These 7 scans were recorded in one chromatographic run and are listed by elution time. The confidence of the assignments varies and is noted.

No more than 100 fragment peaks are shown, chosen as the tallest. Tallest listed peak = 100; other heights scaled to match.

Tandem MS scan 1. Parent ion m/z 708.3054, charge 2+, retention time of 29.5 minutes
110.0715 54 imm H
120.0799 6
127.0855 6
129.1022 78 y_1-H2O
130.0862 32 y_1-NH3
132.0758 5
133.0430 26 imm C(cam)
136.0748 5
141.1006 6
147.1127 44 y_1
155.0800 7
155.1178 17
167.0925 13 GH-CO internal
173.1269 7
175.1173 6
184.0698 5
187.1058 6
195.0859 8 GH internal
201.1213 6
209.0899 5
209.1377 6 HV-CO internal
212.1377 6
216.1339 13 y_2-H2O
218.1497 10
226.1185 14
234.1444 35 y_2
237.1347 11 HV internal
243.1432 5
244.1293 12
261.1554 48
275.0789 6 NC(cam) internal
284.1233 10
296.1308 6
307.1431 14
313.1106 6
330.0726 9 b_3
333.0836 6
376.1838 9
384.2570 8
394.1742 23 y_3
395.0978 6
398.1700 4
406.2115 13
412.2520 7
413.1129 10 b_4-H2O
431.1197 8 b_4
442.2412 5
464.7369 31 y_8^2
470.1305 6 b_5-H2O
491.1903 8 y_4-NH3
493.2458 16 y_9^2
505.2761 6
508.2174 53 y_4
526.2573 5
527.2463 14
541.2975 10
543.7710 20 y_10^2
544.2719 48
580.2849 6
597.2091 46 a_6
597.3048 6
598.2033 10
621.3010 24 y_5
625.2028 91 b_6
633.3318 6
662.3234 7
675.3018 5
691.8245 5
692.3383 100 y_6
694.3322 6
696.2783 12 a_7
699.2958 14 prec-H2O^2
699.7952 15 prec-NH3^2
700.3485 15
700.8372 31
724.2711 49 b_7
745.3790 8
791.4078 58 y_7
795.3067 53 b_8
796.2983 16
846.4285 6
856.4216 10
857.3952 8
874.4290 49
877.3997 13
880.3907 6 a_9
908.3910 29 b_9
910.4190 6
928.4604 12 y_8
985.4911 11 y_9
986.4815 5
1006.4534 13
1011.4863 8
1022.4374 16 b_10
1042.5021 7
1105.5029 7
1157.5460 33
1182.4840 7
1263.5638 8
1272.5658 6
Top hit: C(pyrocam)GETGHVAINC(cam)SK [leaning, 70%]

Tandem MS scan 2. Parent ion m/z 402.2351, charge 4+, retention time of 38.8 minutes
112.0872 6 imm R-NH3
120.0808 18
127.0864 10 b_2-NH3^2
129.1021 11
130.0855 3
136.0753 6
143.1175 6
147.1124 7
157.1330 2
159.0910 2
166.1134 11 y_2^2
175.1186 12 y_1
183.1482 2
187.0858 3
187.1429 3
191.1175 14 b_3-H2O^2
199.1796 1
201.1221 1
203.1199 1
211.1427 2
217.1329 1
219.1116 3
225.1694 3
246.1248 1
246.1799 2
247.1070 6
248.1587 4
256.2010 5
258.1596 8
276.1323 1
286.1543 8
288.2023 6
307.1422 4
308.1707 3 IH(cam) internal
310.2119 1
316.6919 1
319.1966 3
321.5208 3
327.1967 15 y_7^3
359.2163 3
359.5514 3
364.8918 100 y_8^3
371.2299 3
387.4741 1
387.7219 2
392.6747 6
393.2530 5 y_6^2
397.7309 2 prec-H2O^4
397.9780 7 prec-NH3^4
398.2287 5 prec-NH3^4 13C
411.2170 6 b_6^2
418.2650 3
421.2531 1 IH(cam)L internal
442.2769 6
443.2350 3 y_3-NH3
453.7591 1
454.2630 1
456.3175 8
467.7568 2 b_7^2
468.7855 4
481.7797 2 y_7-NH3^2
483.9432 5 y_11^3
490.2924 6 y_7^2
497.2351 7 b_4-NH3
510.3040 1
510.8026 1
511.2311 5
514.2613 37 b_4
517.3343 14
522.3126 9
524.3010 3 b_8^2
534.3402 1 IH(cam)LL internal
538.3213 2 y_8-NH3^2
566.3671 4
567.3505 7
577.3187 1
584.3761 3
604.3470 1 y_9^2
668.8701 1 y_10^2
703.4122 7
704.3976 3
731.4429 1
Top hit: RIEDIH(cam)LLVERR [fairly confident, 90%]
Precursor error: +0.1 ppm
Cleavages seen: 10 of 11
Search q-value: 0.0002
Protein: Autotaxin (ENPP2, Q13822)
Organism: Homo sapiens
Residues the ladder does not order: V9-E10

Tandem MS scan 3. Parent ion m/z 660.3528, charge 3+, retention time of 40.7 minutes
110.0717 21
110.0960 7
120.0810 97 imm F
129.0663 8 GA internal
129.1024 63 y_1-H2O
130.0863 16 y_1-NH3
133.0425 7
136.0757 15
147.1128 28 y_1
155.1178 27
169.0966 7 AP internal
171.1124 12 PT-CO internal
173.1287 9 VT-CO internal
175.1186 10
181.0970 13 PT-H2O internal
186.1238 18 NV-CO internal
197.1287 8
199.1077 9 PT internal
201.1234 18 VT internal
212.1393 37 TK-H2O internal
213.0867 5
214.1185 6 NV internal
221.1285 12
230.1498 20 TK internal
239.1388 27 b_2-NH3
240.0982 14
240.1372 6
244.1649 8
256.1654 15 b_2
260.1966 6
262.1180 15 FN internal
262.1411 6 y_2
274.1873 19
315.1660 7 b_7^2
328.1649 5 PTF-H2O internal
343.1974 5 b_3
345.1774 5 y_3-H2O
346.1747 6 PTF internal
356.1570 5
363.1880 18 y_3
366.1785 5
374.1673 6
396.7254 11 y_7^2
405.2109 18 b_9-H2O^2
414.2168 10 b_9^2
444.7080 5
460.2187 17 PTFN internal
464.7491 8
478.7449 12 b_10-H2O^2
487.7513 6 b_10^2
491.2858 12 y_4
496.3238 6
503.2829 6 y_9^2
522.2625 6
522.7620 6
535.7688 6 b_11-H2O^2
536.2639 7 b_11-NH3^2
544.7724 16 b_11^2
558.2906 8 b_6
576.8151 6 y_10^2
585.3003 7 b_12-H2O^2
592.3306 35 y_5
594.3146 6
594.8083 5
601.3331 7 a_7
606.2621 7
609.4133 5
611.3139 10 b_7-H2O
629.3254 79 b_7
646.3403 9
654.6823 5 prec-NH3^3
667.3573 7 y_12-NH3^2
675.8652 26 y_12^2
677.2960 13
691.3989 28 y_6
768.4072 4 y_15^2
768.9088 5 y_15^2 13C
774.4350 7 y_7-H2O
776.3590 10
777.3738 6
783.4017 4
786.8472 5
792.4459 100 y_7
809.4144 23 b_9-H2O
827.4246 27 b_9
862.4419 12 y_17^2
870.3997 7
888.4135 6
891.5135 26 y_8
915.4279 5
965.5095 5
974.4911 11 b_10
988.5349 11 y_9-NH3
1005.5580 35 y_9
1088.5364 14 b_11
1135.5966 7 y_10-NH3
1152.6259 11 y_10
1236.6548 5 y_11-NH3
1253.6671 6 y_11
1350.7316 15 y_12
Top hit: (+26)-TKSTGGAPTFNVTVTKTDK [leaning, 80%]

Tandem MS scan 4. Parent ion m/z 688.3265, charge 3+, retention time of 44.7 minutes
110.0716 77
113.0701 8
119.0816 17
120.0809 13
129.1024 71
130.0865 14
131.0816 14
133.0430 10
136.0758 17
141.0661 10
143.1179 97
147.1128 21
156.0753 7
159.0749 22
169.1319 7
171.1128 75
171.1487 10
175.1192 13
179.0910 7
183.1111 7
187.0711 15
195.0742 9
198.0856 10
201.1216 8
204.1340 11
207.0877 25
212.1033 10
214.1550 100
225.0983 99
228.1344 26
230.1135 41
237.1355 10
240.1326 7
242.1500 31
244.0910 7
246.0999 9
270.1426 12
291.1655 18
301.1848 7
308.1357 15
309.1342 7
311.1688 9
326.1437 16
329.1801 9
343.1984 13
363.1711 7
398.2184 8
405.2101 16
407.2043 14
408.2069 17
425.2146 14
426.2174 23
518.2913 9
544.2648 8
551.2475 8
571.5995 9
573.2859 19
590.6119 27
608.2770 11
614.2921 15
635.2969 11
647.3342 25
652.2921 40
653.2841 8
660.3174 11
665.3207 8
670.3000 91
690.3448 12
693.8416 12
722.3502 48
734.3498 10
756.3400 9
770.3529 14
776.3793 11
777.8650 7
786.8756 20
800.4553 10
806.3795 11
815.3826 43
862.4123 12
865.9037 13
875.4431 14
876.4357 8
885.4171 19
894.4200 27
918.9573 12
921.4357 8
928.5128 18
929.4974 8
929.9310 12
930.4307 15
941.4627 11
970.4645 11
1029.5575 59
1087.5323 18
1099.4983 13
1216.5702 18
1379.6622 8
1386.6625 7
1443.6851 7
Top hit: unidentified

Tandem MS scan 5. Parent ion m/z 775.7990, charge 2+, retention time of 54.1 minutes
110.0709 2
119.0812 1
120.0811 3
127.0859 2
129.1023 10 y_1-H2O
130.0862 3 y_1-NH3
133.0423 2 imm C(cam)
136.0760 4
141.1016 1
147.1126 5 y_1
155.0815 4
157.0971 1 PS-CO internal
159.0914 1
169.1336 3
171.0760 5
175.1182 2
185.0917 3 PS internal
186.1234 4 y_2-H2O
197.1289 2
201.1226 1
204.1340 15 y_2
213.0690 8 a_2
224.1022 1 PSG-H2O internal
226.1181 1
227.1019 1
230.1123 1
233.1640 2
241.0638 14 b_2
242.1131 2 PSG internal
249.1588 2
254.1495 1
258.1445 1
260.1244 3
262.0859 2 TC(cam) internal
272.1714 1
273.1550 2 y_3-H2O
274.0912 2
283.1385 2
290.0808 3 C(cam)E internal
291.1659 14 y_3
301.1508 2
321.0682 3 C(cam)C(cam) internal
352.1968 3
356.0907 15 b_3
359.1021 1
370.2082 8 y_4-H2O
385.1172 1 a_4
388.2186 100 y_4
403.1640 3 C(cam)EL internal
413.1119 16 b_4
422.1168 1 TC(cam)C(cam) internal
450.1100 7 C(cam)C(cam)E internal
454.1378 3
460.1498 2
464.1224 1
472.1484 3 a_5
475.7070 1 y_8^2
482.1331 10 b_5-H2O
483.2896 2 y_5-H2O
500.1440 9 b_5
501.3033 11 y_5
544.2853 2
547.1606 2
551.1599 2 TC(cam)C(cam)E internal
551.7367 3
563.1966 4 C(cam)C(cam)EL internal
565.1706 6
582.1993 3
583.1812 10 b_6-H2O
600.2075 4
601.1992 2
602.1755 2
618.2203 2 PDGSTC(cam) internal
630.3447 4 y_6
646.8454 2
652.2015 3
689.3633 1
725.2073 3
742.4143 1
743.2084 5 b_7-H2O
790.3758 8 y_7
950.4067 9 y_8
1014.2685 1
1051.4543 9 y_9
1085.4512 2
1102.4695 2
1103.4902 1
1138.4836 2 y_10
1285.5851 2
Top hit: C(pyrocam)PDGSTC(cam)C(cam)ELPSGK [leaning, 75%]

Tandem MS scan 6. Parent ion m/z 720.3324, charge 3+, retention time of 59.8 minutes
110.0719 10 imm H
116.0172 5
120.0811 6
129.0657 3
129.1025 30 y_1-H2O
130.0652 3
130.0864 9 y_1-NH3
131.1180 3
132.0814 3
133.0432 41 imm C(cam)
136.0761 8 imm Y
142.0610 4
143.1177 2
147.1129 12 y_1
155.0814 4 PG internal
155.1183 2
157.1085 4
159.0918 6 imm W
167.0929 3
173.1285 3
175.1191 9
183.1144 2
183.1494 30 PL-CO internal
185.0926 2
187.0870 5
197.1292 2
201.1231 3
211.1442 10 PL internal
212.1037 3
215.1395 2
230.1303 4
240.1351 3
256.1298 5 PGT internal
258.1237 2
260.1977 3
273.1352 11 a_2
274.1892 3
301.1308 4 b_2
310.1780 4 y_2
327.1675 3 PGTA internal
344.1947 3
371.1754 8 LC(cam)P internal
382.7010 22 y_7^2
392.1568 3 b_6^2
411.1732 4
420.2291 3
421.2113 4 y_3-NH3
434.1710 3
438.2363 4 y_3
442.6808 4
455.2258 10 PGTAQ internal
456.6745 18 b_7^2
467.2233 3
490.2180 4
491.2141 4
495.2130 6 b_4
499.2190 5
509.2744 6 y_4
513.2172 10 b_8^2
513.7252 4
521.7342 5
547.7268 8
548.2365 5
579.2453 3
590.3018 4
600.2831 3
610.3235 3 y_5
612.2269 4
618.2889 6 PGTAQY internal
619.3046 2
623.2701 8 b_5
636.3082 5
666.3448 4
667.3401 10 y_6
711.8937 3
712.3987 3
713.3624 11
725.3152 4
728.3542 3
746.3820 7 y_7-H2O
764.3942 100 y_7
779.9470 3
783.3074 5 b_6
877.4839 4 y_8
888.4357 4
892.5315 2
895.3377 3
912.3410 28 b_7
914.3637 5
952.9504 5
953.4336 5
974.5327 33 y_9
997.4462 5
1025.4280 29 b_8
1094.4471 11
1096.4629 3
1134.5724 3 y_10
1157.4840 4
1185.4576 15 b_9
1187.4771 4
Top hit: (cam)-GWGHQC(cam)ELC(cam)PLPGTAQYK [leaning, 65%] / GWGH(cam)QC(cam)ELC(cam)PLPGTAQYK [doubtful, 10%]

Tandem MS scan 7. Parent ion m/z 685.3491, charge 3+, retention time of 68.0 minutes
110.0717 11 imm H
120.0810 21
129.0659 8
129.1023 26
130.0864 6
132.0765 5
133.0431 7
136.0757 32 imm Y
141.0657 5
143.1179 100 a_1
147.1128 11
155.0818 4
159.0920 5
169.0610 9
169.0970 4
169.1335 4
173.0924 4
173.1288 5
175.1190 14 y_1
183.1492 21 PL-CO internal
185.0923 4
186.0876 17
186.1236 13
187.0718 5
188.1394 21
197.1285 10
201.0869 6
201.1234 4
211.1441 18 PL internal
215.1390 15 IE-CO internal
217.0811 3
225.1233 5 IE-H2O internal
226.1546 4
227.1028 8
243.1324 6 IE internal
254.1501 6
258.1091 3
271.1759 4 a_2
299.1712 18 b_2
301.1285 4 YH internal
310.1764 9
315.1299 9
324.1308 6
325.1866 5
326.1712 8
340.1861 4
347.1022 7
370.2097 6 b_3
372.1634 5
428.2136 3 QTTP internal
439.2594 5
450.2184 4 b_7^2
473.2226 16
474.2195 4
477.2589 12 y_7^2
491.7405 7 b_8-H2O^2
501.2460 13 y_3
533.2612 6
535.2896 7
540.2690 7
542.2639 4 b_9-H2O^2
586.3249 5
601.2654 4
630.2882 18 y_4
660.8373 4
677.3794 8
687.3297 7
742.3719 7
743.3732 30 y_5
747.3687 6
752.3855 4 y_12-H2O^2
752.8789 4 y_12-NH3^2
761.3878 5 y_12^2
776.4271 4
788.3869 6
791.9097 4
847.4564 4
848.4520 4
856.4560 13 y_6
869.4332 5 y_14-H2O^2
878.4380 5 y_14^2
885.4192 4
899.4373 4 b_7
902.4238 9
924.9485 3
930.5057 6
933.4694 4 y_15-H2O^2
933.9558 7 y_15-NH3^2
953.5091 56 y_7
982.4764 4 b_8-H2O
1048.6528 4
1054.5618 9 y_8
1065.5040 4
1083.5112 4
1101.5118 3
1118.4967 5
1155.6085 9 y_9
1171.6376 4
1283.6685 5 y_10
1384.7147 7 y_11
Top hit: (cam)-LQAYHTQTTPLIEYYR [leaning, 70%]

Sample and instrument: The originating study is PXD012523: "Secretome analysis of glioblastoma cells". The biological source of the sample is Homo sapiens. Conditioned medium filtered and concentrated (10 kDa), ethanol-precipitated, trypsin in-solution digest, SPE desalting; 1 µg peptide on nano-RSLC C18 50 cm, 180 min gradient, Q Exactive Plus, DDA top15 HCD. Sample details: strain: LN308 glioblastoma cell line; material: conditioned medium (secretome); medium: serum-free DMEM; extract: ethanol-precipitated proteins, tryptic digest. For digestion, trypsin was used. The experiment used HCD for fragmentation.